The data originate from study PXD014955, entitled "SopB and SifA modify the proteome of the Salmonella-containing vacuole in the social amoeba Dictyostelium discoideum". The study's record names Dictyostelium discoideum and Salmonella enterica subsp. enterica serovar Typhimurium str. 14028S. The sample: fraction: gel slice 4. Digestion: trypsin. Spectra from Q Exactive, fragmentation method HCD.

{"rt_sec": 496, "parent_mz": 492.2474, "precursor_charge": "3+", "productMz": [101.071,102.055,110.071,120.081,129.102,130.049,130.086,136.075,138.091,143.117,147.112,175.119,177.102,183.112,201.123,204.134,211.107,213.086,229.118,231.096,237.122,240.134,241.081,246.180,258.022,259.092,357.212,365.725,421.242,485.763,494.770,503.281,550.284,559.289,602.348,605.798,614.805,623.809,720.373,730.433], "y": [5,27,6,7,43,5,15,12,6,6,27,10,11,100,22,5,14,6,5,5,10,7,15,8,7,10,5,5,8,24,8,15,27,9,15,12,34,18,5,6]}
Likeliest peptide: EVEEEEKVEQVK
Conf.: 99%
Alternatives: none
Elemental formula: C62H103N15O26
Calculated mass: 1473.7199 Da
Matched intensity: 62%
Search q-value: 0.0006
Protein: Uncharacterized protein (DDB_G0281909, Q54T96)
Position in protein: 400-411
Residues whose order the peaks leave open: E1-V2, E9-Q10
Peak identities:
101.071,immonium Q
102.055,a1
129.102,y1-H2O
130.086,y1-NH3
147.112,y1
201.123,a2
211.107,b2-H2O
229.118,b2
231.096,int(EE-CO)
241.081,int(EE-H2O)
246.180,y2
259.092,int(EE)
357.212,y3-NH3
365.725,y6(2+)
421.242,y7-H2O(2+)
485.763,y8-H2O(2+)
494.770,y8(2+)
503.281,y4
550.284,y9-H2O(2+)
559.289,y9(2+)
602.348,y5
614.805,y10-H2O(2+)
623.809,y10(2+)